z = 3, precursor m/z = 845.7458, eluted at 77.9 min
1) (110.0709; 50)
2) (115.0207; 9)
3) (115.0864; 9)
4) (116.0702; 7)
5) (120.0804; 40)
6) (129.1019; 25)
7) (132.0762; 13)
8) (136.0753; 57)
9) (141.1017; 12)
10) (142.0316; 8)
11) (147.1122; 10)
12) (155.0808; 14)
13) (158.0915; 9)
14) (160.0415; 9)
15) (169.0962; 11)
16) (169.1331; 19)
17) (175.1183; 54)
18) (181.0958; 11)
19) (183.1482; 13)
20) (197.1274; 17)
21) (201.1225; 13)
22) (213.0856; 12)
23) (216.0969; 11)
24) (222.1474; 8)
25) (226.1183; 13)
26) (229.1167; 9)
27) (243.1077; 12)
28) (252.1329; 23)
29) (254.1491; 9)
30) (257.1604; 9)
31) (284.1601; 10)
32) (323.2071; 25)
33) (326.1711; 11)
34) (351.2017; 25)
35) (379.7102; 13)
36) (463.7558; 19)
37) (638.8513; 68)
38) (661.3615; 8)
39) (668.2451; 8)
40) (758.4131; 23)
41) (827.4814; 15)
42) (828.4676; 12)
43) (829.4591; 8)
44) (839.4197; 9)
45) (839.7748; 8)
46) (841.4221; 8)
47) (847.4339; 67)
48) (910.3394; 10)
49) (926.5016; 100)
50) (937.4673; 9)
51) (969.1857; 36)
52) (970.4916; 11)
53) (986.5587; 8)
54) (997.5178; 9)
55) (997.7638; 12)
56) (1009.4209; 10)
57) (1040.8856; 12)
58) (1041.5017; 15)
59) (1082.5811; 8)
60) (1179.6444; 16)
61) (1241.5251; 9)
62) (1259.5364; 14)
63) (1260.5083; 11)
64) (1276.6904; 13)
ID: YC[+57.0215]SGAQGSTLSFPPGVPAPTAVSQR
Match probability: 0.90
Elemental formula: C110H171N31O36S; Calculated mass: 2534.2224 Da; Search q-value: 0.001; Species: Homo sapiens; Neutral mass: 2534.216 Da; Order not fixed by the main ion series: Y1-F12, P14-V16, P17-A18, T20-Q24
Annotated peaks: {"y9": 926.50, "y13++": 638.85, "imm Y": 136.08, "y1": 175.12, "imm F": 120.08, "internal PPGV": 351.20, "internal PPG": 252.13, "y7": 758.41, "y9++": 463.76, "y12": 1179.64, "b12": 1259.54, "y13": 1276.69, "y7++": 379.71, "internal SGA": 216.10, "y1-NH3": 158.09, "internal PGV": 254.15, "b12-H2O": 1241.53, "y6": 661.36}

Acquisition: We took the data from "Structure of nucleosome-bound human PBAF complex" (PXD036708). Organism(s): Homo sapiens. Experimental condition: strain: Expi293F; material: purified recombinant PBAF complex bound to acetylated nucleosome; treatment: DSS cross-linking with ADP-BeF3. Proteins were cut into peptides with trypsin. Acquired on Q Exactive with HCD.